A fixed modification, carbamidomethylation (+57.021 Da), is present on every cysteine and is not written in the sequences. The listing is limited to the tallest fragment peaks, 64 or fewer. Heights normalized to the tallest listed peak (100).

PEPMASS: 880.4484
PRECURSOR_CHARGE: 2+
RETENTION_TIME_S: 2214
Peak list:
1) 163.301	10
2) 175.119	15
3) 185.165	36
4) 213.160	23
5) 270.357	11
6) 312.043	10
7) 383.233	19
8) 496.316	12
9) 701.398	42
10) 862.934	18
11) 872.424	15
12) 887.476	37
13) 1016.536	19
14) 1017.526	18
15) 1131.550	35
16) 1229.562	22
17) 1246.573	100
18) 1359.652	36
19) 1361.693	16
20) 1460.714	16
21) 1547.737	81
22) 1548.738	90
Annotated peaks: [(175.119, "y1 +R"), (701.398, "y6"), (887.476, "y7 +W"), (1131.550, "y9 +DE"), (1246.573, "y10 +D"), (1359.652, "y11 +I"), (1460.714, "y12 +T"), (1547.737, "y13 +S"), (213.160, "b2 +IV"), (1229.562, "y10-NH3"), (383.233, "b4-H2O"), (496.316, "b5-H2O"), (185.165, "a2"), (1548.738, "y13+i")]
Ranking:
1) IVSTIDDEWGNELIR, near certain
Mods: none
Formula: C77H122N20O27
Calculated mass: 1758.8788 Da
Matched intensity: 83%
Cleavages seen: 8 of 14
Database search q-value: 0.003
Species: Ferrimicrobium acidiphilum
Precursor neutral mass: 1758.882 Da

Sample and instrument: The biological material was derived from Ferrimicrobium acidiphilum DSM 19497. Sample conditions: strain: DSM 19497; material: cells. The digestion used trypsin. Spectra were acquired by HCD fragmentation; the instrument was Orbitrap Fusion.